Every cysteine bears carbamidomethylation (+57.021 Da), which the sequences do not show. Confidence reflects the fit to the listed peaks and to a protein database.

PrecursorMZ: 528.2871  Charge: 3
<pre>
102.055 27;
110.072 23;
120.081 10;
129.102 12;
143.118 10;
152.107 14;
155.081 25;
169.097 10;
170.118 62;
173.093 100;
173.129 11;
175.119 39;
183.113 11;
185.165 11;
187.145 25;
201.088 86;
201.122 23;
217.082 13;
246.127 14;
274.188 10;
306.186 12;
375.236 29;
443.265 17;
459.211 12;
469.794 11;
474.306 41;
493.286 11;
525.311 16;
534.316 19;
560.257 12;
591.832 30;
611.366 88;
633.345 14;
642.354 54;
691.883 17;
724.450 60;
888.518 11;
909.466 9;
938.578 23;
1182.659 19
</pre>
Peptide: AEVTDEK(hib)LHVTVR (0.90)
Mods: hydroxyisobutyrylation on K7
Formula: C68H115N19O24
Calculated mass: 1581.8362 Da
Error: +2.0 ppm
Matched intensity: 73%
Bonds covered: 11 of 12
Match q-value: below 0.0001
Taxon: Mus musculus
Precursor neutral mass: 1581.839 Da
Matched peaks:
a2+: 173.093
y5+: 611.366
b2+: 201.088
y6+: 724.450
y10++: 642.354
y4+: 474.306
y1+: 175.119
y9++: 591.832
y3+: 375.236
imm E: 102.055
y7+: 938.578
imm H: 110.072
y8++: 534.316
y9+: 1182.659
y11++: 691.883
y8-H2O++: 525.311
y10-H2O++: 633.345
int TD: 217.082
int TDEK(hib): 560.257
int DEK(hib): 459.211
y5++: 306.186
y7++: 469.794
y2+: 274.188

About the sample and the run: Taxon: Mus musculus. Protein digestion was performed with trypsin. Setup: Q Exactive Plus, HCD.